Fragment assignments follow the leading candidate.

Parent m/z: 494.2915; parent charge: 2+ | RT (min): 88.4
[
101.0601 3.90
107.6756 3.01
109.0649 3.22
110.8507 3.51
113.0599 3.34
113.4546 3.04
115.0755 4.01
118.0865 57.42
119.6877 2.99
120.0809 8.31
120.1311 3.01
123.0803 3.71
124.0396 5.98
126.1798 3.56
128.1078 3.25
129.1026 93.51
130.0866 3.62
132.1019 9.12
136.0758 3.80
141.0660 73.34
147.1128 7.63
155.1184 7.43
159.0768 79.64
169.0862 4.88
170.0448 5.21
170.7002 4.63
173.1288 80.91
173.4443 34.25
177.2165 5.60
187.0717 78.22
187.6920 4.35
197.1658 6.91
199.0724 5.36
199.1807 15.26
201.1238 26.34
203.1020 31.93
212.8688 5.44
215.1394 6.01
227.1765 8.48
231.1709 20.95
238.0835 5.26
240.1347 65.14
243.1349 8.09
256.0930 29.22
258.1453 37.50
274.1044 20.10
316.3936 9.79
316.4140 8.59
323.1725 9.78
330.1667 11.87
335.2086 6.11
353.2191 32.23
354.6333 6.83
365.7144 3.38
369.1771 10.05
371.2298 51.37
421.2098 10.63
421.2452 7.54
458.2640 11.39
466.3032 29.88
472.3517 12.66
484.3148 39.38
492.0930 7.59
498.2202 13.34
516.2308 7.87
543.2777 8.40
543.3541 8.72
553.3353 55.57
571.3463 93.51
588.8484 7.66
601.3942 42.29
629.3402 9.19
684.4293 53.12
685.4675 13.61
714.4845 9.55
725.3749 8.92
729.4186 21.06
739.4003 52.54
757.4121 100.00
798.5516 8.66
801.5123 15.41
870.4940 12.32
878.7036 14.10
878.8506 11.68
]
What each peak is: y1 = 118.0865, y2 = 231.1709, y4 = 472.3517, y5 = 601.3942, y6 = 714.4845, y7 = 801.5123, b2 = 187.0717, b3 = 274.1044, b5 = 516.2308, b7 = 757.4121, b8 = 870.4940, b3-H2O = 256.0930, b4-H2O = 369.1771, b5-H2O = 498.2202, b7-H2O = 739.4003, a2 = 159.0768, a7 = 729.4186, int(ESL) = 330.1667, int(LEK-H2O) = 353.2191, int(LEK) = 371.2298, int(SLEK) = 458.2640, int(LEKL) = 484.3148
Leading candidate: GESLEKLLV
Conf.: 0.99
Chemical formula: C44H78N10O15; Monoisotopic mass: 986.5648 Da; Mass error: +3.7 ppm; Explained intensity: 42%; Backbone bonds with an ion: 6 of 8; Protein: Regulator of G-protein signaling 3 (RGS3, P49796); Residues: 1071-1079; Organism: Homo sapiens

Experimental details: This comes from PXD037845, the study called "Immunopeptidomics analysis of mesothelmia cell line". organism=Homo sapiens. The analysis was done without digesting the sample with a protease. What were the spectra measured on? Orbitrap Fusion.